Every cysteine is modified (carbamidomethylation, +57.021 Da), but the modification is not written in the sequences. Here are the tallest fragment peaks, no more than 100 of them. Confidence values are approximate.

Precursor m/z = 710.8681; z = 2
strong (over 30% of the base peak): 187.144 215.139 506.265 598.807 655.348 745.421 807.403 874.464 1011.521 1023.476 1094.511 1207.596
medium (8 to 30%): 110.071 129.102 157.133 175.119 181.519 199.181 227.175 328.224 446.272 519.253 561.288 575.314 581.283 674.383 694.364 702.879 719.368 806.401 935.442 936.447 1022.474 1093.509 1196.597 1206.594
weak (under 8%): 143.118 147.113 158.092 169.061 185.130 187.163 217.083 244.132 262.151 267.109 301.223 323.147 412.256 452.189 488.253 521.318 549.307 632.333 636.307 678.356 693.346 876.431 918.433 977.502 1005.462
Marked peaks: 158.092 (y1-NH3); 175.119 (y1); 187.144 (a2); 215.139 (b2); 328.224 (b3); 519.253 (y4); 632.333 (y5); 719.368 (y6); 806.401 (y7); 935.442 (y8); 1022.474 (y9); 1093.509 (y10); 1206.594 (y11)
Best match: TIIASESSISQER, 0.99
Modified residues: none; Precursor error: +0.8 ppm; Matched intensity: 30%; Source protein: NAC domain-containing protein (KIW84_021949, A0A9D5B9A5); Position in protein: 564-576; Neutral mass: 1419.722 Da; Residues whose order the peaks leave open: T1-I2, S10-E12

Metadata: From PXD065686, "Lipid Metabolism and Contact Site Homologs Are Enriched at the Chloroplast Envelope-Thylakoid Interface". Species: Lathyrus oleraceus. Sample conditions: material: chloroplast membrane fraction; extract: sucrose gradient membrane fraction, in-gel tryptic digest. Proteolysis was carried out with trypsin. Analysis was carried out on Orbitrap Eclipse.